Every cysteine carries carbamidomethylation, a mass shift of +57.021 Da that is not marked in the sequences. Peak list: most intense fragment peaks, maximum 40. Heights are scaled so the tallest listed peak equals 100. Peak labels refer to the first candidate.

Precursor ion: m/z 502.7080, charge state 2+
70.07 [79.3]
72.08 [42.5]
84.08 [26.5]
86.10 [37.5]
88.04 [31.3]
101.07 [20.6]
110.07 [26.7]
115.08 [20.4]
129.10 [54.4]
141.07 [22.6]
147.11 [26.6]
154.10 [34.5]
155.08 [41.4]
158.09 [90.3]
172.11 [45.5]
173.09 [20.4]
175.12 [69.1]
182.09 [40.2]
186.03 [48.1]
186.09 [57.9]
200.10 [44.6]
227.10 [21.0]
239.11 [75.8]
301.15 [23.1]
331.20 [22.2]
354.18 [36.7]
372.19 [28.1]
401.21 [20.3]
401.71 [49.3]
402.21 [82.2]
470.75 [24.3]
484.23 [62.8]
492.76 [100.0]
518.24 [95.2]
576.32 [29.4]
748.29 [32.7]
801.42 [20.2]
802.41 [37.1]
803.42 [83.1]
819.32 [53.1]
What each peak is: 175.12 y1; 518.24 y4; 748.29 y6; 186.09 b2; 239.11 b3-H2O; 158.09 a2; 70.07 Imm-P; 88.04 Imm-D
Peptide: NAADDPMDR
Estimated probability: 98%
Mass error: -1.5 ppm
Backbone bonds with an ion: 4 of 8
Precursor neutral mass: 1003.401 Da

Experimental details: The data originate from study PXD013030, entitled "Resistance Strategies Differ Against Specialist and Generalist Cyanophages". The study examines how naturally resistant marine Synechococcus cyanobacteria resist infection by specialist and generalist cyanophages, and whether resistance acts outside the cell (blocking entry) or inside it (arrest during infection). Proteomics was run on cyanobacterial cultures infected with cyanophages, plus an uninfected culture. The sample: organism: Synechococcus; treatment: cyanophage infection. The protease here was trypsin. Instrument used: Q Exactive. Fragmentation used: HCD.